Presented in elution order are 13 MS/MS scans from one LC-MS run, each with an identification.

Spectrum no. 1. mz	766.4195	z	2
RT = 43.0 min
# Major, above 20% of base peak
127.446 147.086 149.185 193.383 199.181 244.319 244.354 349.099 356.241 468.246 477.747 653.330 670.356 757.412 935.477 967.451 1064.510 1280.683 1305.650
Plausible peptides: {"IIAGLEHQTSGHIR": 0.90}
Chemical formula: C66H110N22O20 | Protein match: Sulfate/thiosulfate import ATP-binding protein CysA (cysA, Q8XBJ8) | Position in protein: 47-60 | Precursor neutral mass: 1530.824 Da
Matched peaks: y(12) 2+ = 653.330 | a(2) = 199.181 | y(6) = 670.356 | y(8) = 935.477 | y(9) = 1064.510 | y(12) = 1305.650 | parent-H2O 2+ = 757.412 | y(8) 2+ = 468.246

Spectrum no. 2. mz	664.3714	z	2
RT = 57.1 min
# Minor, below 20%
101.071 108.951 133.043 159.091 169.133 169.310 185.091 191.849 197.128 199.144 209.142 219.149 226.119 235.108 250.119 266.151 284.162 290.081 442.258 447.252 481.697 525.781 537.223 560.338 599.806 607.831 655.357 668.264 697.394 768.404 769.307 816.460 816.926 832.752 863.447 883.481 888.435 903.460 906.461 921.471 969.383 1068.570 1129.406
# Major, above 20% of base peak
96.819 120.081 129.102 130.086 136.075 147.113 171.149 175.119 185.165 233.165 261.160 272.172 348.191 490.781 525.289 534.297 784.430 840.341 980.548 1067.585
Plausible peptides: {"IFSPVSHLNSVK": 0.99}
Chemical formula: C61H98N16O17 | Protein match: Oligopeptidase A (prlC, P27298) | Position in protein: 66-77 | Precursor neutral mass: 1326.728 Da
Matched peaks: a(2) = 233.165 | y(10) 2+ = 534.297 | y(9) 2+ = 490.781 | y(9) = 980.548 | y(10) = 1067.585 | y(1)-H2O = 129.102 | immonium F = 120.081 | b(2) = 261.160 | y(7) = 784.430 | y(1) = 147.113 | b(3) = 348.191 | y(10)-H2O 2+ = 525.289 | y(1)-NH3 = 130.086 | internal PV-CO = 169.133 | y(5) = 560.338 | y(4) = 447.252 | y(6) = 697.394 | internal PV = 197.128 | internal SPV-H2O = 266.151 | internal SPV = 284.162 | internal FS = 235.108 | y(10)-NH3 2+ = 525.781 | internal SP = 185.091 | b(7) = 768.404 | y(11) 2+ = 607.831 | y(8) 2+ = 442.258

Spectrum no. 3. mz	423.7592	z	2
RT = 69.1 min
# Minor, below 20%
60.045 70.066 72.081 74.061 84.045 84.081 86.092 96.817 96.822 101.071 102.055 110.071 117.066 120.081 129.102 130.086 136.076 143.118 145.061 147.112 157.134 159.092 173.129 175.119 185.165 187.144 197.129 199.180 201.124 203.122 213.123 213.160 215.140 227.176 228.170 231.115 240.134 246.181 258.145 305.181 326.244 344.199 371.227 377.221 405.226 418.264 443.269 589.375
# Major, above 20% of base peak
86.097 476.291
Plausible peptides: {"SGLLVMVK": 0.99}
Chemical formula: C38H71N9O10S | Protein match: Glutamine-binding periplasmic protein (glnH, P0AEQ5) | Position in protein: 110-117 | Precursor neutral mass: 845.504 Da
Matched peaks: immonium L/I = 86.097 | y(4) = 476.291 | a(1) = 60.045 | b(3) = 258.145 | y(5) = 589.375 | immonium V = 72.081 | y(1) = 147.112 | y(3) = 377.221 | y(2) = 246.181 | b(2) = 145.061 | a(2) = 117.066 | y(1)-H2O = 129.102 | internal LL-CO = 199.180 | internal LVM = 344.199 | y(1)-NH3 = 130.086 | immonium K-NH3 = 84.081 | internal LL = 227.176 | internal LV = 213.160 | internal VM-CO = 203.122 | internal VM = 231.115 | internal LV-CO = 185.165 | y(2)-H2O = 228.170 | internal LLV = 326.244 | b(3)-H2O = 240.134 | internal LVMV = 443.269 | b(4) = 371.227

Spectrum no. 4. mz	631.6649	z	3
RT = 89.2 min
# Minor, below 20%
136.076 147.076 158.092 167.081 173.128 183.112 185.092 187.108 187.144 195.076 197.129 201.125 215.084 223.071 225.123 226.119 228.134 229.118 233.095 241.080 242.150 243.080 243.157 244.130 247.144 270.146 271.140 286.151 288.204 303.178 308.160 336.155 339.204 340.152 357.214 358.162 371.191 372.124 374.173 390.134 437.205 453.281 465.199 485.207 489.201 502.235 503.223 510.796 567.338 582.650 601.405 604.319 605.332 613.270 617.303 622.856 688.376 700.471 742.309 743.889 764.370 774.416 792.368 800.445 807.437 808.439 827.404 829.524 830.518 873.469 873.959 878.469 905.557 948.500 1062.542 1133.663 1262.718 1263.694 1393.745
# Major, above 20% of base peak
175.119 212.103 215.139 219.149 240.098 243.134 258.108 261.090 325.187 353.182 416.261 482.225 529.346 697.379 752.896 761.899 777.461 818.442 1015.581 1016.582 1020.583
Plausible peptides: {"EQLEMEIDKFTIIQR": 0.99}
Chemical formula: C83H137N21O27S | Protein match: Amino-acid acetyltransferase (argA, P0A6C7) | Position in protein: 328-342 | Precursor neutral mass: 1891.973 Da
Matched peaks: b(2)-H2O = 240.098 | y(6) = 777.461 | y(13) 2+ = 818.442 | y(11) 2+ = 697.379 | y(12) 2+ = 761.899 | internal LE = 243.134 | y(3) = 416.261 | y(4) = 529.346 | b(3)-H2O = 353.182 | y(8) = 1020.583 | internal EM = 261.090 | b(2) = 258.108 | y(1) = 175.119 | y(12)-H2O 2+ = 752.896 | b(4)-H2O = 482.225 | internal TI = 215.139 | y(7) = 905.557 | y(9) = 1133.663 | y(9) 2+ = 567.338 | y(7) 2+ = 453.281 | internal DK = 244.130 | y(2) = 303.178 | internal LEM = 374.173 | y(10)-H2O 2+ = 622.856 | b(2)-NH3 = 241.080 | internal TI-H2O = 197.129 | y(8) 2+ = 510.796 | internal EM-CO = 233.095 | y(10) = 1262.718 | internal MEID = 489.201 | internal QLEM = 502.235 | internal EME = 390.134 | internal EME-H2O = 372.124 | internal LE-H2O = 225.123 | internal EID = 358.162 | y(2)-NH3 = 286.151 | internal EM-H2O = 243.080 | internal TI-CO = 187.144 | y(14)-NH3 2+ = 873.959 | y(11) = 1393.745 | b(6)-H2O = 742.309 | internal QL = 242.150 | b(5)-H2O = 613.270 | internal EID-H2O = 340.152 | internal ID-CO = 201.125 | y(11)-H2O 2+ = 688.376 | y(1)-NH3 = 158.092 | b(3) = 371.191 | internal ID = 229.118 | internal IDK = 357.214 | y(14)-H2O 2+ = 873.469

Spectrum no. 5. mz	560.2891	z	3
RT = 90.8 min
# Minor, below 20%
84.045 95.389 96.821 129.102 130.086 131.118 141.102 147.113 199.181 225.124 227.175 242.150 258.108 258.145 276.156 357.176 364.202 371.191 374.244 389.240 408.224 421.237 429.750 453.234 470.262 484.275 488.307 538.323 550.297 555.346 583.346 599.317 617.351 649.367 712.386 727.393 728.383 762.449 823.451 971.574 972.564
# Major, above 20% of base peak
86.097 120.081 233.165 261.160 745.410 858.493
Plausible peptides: {"ATGTSEMAPALVAAFGGK": 0.90}
Chemical formula: C73H119N19O24S | Protein match: PTS system glucose-specific EIICB component (ptsG, P69788) | Position in protein: 395-412 | Precursor neutral mass: 1677.845 Da
Matched peaks: immonium F = 120.081 | immonium L/I = 86.097 | y(3) = 261.160 | y(1) = 147.113 | internal VAA = 242.150 | y(6) = 550.297 | y(1)-H2O = 129.102 | y(7) = 649.367 | y(1)-NH3 = 130.086 | y(8) = 762.449 | y(4) = 408.224 | immonium E-H2O = 84.045
Likely also present: FLLQEVLEK, charge 2, m/z 559.83; its peaks: y(2) = 276.156 | b(3) = 374.244 | y(3) = 389.240 | y(4) = 488.307 | y(5) = 617.351 | y(6) = 745.410 | y(7) = 858.493 | y(8) = 971.574

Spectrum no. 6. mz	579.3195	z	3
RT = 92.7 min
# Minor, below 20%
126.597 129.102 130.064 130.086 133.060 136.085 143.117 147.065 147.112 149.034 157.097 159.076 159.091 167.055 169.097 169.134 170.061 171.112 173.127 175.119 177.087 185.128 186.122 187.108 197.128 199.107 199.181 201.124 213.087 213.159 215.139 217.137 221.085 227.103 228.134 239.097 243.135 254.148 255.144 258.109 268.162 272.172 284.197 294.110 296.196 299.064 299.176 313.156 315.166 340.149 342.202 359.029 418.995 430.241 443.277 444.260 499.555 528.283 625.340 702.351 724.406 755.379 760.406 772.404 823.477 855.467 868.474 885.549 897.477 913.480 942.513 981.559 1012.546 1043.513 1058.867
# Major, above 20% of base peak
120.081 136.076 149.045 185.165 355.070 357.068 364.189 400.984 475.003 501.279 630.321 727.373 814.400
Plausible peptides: {"VLEWPVVVSPEGTAPR": 0.99}
Chemical formula: C80H126N20O23 | Protein match: Uncharacterized HTH-type transcriptional regulator YdcI (ydcI, P77171) | Position in protein: 197-212 | Precursor neutral mass: 1734.937 Da
Matched peaks: y(7) = 727.373 | y(7) 2+ = 364.189 | y(5) = 501.279 | y(8) = 814.400 | y(6) = 630.321 | a(2) = 185.165 | y(1) = 175.119 | y(2) = 272.172 | internal PVV = 296.196 | y(9) = 913.480 | b(7) = 823.477 | b(2) = 213.159 | immonium W = 159.091 | b(6) = 724.406 | y(10) = 1012.546 | parent 2+ = 868.474 | y(4) = 444.260 | b(3) = 342.202 | b(5) = 625.340 | y(2)-NH3 = 255.144 | b(4) = 528.283

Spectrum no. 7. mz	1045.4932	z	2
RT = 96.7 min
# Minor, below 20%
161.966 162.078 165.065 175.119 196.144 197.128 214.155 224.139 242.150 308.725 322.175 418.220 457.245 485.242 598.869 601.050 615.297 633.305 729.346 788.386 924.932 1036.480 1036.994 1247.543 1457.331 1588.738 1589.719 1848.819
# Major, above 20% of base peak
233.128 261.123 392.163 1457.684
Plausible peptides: {"QLPYMPISEENPC(cam)LGWR": 0.90}
Chemical formula: C93H140N24O27S2 | Protein match: Phosphoenolpyruvate-dependent phosphotransferase system (ptsP, P37177) | Position in protein: 507-523 | Precursor neutral mass: 2088.972 Da
Matched peaks: y(12) = 1457.684 | internal PY = 261.123 | internal PY-CO = 233.128 | internal PYM = 392.163 | y(6) = 788.386 | y(10) = 1247.543 | a(2) = 214.155 | b(4)-NH3 = 485.242 | y(15) 2+ = 924.932 | y(12) 2+ = 729.346 | b(5) = 633.305 | y(1) = 175.119 | b(2)-H2O = 224.139 | b(2) = 242.150 | b(3)-NH3 = 322.175 | y(3) = 418.220 | y(13) = 1588.738 | b(5)-H2O = 615.297

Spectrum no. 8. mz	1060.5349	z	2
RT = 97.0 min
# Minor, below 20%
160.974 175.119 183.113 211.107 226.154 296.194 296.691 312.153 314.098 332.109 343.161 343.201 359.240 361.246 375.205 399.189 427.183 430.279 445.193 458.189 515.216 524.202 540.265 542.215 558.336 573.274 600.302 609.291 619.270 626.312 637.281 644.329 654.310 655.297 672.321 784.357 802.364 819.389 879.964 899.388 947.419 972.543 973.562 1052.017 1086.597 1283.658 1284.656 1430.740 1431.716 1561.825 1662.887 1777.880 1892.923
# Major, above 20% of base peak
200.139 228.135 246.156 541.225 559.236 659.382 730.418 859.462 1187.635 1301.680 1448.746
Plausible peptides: {"NLDDTIFNTNIEATQAIAR": 0.99}
Chemical formula: C90H146N26O33 | Protein match: Ribonuclease G (rng, P0A9J2) | Position in protein: 315-333 | Precursor neutral mass: 2119.055 Da
Matched peaks: y(13) = 1448.746 | y(12) = 1301.680 | y(8) = 859.462 | y(7) = 730.418 | y(11) = 1187.635 | b(2) = 228.135 | a(2) = 200.139 | b(5)-H2O = 541.225 | b(5) = 559.236 | y(2) = 246.156 | y(6) = 659.382 | y(10) = 1086.597 | y(14) = 1561.825 | b(6)-H2O = 654.310 | b(6) = 672.321 | y(9) = 972.543 | y(12)-NH3 = 1284.656 | y(1) = 175.119 | y(13)-NH3 = 1431.716 | y(4) = 430.279 | internal DDT = 332.109 | b(3) = 343.161 | internal LDDT = 445.193 | y(3) = 359.240 | b(4) = 458.189 | b(7) = 819.389 | internal DDT-H2O = 314.098 | y(13)-H2O = 1430.740 | y(5) = 558.336 | b(5)-NH3 = 542.215 | y(15) = 1662.887 | b(6)-NH3 = 655.297 | internal IFN = 375.205 | a(6) = 644.329 | b(2)-NH3 = 211.107 | parent-NH3 2+ = 1052.017 | y(17) = 1892.923 | y(12)-H2O = 1283.658 | b(7)-NH3 = 802.364

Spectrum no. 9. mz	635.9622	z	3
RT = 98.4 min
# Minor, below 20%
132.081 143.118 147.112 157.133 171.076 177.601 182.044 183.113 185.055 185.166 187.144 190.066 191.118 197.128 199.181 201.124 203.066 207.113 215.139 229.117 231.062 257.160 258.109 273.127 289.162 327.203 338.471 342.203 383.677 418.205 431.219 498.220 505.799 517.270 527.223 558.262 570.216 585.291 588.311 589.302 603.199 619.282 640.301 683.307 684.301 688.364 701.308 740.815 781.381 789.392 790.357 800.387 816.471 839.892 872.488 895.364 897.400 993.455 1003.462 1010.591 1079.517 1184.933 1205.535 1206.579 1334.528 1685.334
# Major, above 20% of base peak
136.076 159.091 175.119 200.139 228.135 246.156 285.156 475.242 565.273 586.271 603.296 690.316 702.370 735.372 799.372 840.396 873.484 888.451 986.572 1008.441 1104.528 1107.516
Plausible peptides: {"DDAGQTLTTDWVQWNR": 0.99}
Chemical formula: C82H120N24O29 | Protein match: Outer membrane protein assembly factor BamC (bamC, P0A903) | Position in protein: 135-150 | Precursor neutral mass: 1904.865 Da
Matched peaks: y(4) = 603.296 | immonium W = 159.091 | y(3) = 475.242 | y(5) = 702.370 | y(6) = 888.451 | y(1) = 175.119 | y(8) = 1104.528 | y(4)-NH3 = 586.271 | y(2) = 289.162 | b(2) = 231.062 | b(7)-H2O = 683.307 | y(4)-H2O = 585.291 | y(7) = 1003.462 | b(7) = 701.308 | b(6)-H2O = 570.216 | a(2) = 203.066

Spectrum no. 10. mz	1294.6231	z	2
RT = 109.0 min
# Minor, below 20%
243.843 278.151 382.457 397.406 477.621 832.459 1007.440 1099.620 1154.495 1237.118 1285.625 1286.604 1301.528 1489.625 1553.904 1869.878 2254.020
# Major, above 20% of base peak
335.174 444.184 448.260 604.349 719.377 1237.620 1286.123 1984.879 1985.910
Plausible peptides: {"DRGDTYNGQFFTSGPLIDGVLGMK": 0.90}
Chemical formula: C114H174N30O37S | Protein match: Colicin I receptor (cirA, P17315) | Position in protein: 179-202 | Precursor neutral mass: 2587.232 Da
Matched peaks: y(6) = 604.349 | y(4) = 448.260 | y(3) = 335.174 | parent-NH3 2+ = 1286.123 | b(4) = 444.184 | y(7) = 719.377 | y(23) 2+ M+1 = 1237.620 | b(17) = 1869.878 | parent-H2O 2+ = 1285.625 | b(13) = 1489.625 | y(23) 2+ = 1237.118 | b(10) = 1154.495 | y(2) = 278.151 | y(8) = 832.459 | y(11) = 1099.620

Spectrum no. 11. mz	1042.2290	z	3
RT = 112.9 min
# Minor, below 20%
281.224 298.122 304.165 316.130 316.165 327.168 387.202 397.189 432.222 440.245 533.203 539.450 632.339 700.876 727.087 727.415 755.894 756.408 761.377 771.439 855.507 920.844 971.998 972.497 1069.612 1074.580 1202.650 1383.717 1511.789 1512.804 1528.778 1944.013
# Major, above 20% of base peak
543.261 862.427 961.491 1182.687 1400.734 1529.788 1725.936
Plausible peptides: {"VDIKPFAIQGLPMSVQPTQLVTETLNER": 0.90}
Chemical formula: C139H230N36O43S | Protein match: Chromosome partition protein MukB (mukB, Q8XDG0) | Position in protein: 116-143 | Precursor neutral mass: 3123.665 Da
Matched peaks: y(12) = 1400.734 | b(11) = 1182.687 | y(7) = 862.427 | y(8) = 961.491 | internal PMSVQ = 543.261 | y(13) M+1 = 1529.788 | y(13) = 1528.778 | y(9) = 1074.580 | y(6) = 761.377 | internal PMS = 316.130 | y(17) 2+ M+1 = 972.497 | y(5) = 632.339 | internal QPT = 327.168 | y(13)-NH3 M+1 = 1512.804 | y(17) 2+ = 971.998 | b(10) = 1069.612 | y(10) = 1202.650 | internal PMS-H2O = 298.122 | y(13)-H2O 2+ = 755.894 | b(7) = 771.439 | y(12)-NH3 = 1383.717 | y(12) 2+ = 700.876 | internal PFA = 316.165 | y(13)-NH3 = 1511.789 | y(2) = 304.165

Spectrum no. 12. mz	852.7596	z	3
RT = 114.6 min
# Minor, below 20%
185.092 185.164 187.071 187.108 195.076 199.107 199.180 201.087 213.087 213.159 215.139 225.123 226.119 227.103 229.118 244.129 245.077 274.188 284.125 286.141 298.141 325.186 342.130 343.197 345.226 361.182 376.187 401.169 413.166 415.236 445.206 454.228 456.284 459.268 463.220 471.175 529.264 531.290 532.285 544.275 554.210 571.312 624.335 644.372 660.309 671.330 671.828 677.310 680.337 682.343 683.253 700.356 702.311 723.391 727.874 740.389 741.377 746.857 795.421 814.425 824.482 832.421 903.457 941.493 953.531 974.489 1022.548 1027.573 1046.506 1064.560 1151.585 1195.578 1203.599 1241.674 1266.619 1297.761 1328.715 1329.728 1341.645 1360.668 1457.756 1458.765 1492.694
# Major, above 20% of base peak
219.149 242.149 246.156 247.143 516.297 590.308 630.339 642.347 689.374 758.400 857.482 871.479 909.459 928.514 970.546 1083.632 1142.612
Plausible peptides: {"ADVDKLPIPDPEDELGYVMNAVR": 0.99}
Chemical formula: C112H178N28O38S | Protein match: Uroporphyrinogen decarboxylase (hemE, Q8X6X5) | Position in protein: 107-129 | Precursor neutral mass: 2555.257 Da
Matched peaks: y(8) = 909.459 | y(5) = 590.308 | b(6) = 642.347 | y(6) = 689.374 | y(9) = 1022.548 | y(13) 2+ = 746.857 | internal DPE = 342.130 | b(10) = 1064.560 | internal PDPED = 554.210 | y(10) = 1151.585 | internal PDPEDE = 683.253 | internal VDK = 343.197 | y(4) = 459.268 | y(11) = 1266.619 | y(13) = 1492.694 | b(4) = 401.169 | y(3) = 345.226 | b(3) = 286.141 | b(5) = 529.264 | b(6)-H2O = 624.335 | internal PEDE = 471.175 | b(2) = 187.071 | internal VDKL = 456.284 | y(2) = 274.188
Likely also present: FVESVDVAVNLGIDAR, charge 2, m/z 852.45; its peaks: y(2) = 246.156 | b(2) = 247.143 | y(3) = 361.182 | b(3) = 376.187 | b(4) = 463.220 | y(5) = 531.290 | y(6) = 644.372 | b(6) = 677.310 | y(8) = 857.482 | y(11) = 1142.612 | y(13) = 1328.715 | y(14) = 1457.756

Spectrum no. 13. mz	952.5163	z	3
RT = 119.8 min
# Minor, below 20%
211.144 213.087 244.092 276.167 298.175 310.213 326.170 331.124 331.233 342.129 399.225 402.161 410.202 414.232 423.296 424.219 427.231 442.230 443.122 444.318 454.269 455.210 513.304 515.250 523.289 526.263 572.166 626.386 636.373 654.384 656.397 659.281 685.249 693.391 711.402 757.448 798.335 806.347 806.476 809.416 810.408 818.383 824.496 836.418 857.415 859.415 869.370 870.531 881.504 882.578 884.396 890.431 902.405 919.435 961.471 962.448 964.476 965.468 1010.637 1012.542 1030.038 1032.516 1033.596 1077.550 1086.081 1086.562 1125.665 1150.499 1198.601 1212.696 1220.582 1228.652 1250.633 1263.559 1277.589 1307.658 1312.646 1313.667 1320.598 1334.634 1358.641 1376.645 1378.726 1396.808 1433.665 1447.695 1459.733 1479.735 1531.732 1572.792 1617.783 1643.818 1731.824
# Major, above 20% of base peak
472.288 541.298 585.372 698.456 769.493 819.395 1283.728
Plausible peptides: {"SGSPLVIGLGMGENFIASDQLALLPVTR": 0.99}
Chemical formula: C127H211N33O39S | Protein match: Glutamine--fructose-6-phosphate aminotransferase [isomerizing] (glmS, Q8XEG2) | Position in protein: 175-202 | Precursor neutral mass: 2854.527 Da
Matched peaks: y(4) = 472.288 | y(7) = 769.493 | y(5) = 585.372 | y(6) = 698.456 | b(6) = 541.298 | y(12) = 1283.728 | b(7) = 654.384 | y(8) = 882.578 | y(11) = 1212.696 | b(5) = 442.230 | b(9) = 824.496 | b(6)-H2O = 523.289 | b(7)-H2O = 636.373 | b(15) = 1459.733 | y(9) = 1010.637 | y(10) = 1125.665 | internal PL = 211.144 | internal PLV = 310.213 | y(2) = 276.167 | y(13) = 1396.808 | internal EN = 244.092 | b(11) = 1012.542 | b(10) = 881.504 | b(5)-H2O = 424.219 | b(16) = 1572.792 | internal ASDQ = 402.161 | a(6) = 513.304 | b(9)-H2O = 806.476 | internal PLVI = 423.296 | internal SDQ = 331.124 | b(14) = 1312.646 | b(8)-H2O = 693.391 | b(8) = 711.402 | internal SPL = 298.175 | a(5) = 414.232 | b(13) = 1198.601 | a(7) = 626.386

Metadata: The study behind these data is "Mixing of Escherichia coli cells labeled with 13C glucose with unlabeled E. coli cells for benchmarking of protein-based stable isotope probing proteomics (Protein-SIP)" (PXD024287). The sample was obtained from Escherichia coli. Experimental condition: strain: K-12; material: cell pellet; medium: M9 minimal medium with glucose. The enzyme used for digestion was trypsin. Mass spectrometer Q Exactive Plus, fragmentation HCD.